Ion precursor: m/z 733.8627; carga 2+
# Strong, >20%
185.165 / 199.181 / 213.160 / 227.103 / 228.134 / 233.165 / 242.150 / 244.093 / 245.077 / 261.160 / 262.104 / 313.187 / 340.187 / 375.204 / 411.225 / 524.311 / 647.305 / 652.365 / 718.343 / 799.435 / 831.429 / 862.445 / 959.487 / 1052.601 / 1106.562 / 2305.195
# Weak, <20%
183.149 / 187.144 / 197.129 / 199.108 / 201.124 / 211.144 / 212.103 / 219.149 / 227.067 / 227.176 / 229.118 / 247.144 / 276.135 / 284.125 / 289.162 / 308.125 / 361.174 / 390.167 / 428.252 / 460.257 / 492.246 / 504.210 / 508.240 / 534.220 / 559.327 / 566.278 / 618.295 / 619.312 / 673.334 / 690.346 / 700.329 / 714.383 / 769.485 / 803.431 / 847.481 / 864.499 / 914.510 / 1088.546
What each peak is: y2-H2O 244.093, y2-NH3 245.077, y2 262.104, b3 308.125, int ALQ 313.187, int PEI 340.187, y3 361.174, int QFV 375.204, int YPE 390.167, int PEIA 411.225, int ALQF 460.257, y4 508.240, int PEIAL 524.311, b5 534.220, y5-H2O 618.295, a6 619.312, b6 647.305, int PEIALQ 652.365, a7 690.346, b7-H2O 700.329, b7 718.343, a8 803.431, b8 831.429, b9 959.487, b10-H2O 1088.546, b10 1106.562
Hits:
1. SGYPEIALQFVQD - 99%
Modified residues: none | Monoisotopic mass: 1465.7089 Da | Precursor mass error: +1.3 ppm | Intensity explained: 51% | Cleavages seen: 8 of 12 | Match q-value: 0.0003 | Termini: one end was not made by the enzyme | Residues the ladder does not order: S1-Y3, P4-E5, Q12-D13

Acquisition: The sample comes from Saccharomyces cerevisiae. Sample conditions: material: affinity pull-down eluate. The digestion used trypsin. Source instrument: Orbitrap Fusion Lumos. Fragment m/z values are singly charged equivalents where a charge could be assigned, and as recorded otherwise.